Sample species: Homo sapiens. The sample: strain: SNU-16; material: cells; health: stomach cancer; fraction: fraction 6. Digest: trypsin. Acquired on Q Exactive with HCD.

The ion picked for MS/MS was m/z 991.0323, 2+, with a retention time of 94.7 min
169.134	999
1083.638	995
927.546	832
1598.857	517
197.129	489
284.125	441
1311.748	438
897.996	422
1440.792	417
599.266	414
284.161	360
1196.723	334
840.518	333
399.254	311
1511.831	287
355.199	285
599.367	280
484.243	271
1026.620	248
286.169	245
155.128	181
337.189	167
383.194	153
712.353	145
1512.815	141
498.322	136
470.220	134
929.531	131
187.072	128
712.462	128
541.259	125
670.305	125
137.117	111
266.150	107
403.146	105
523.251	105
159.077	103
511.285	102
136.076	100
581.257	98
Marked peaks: 155.128 [y1], 286.169 [y2], 399.254 [y3], 498.322 [y4], 599.367 [y5], 712.462 [y6], 840.518 [y8], 927.546 [y9], 1026.620 [y10], 1083.638 [y11], 1196.723 [y12], 1311.748 [y13], 1440.792 [y14], 1511.831 [y15], 1598.857 [y16], 897.996 [y18^2], 187.072 [b2], 284.125 [b3], 383.194 [b4], 470.220 [b5], 541.259 [b6], 670.305 [b7], 137.117 [y1-H2O], 523.251 [b6-H2O], 159.077 [a2], 355.199 [a4], 169.134 [int PV-CO], 197.129 [int PV], 266.150 [int PVS-H2O], 284.161 [int PVS], 403.146 [int SAED], 484.243 [int PVSAE], 599.266 [int PVSAED]
Top candidate: GEPVSAEDLGVSGALTVLMK[Label:13C(6)15N(2)] (highly likely)
Modifications: a heavy SILAC label on K20
Calculated monoisotopic mass: 1980.0329 Da
Share of listed intensity explained: 92%
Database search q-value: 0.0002
Source protein: C-1-tetrahydrofolate synthase, cytoplasmic (MTHFD1, P11586)
Species: Homo sapiens
Precursor neutral mass: 1980.050 Da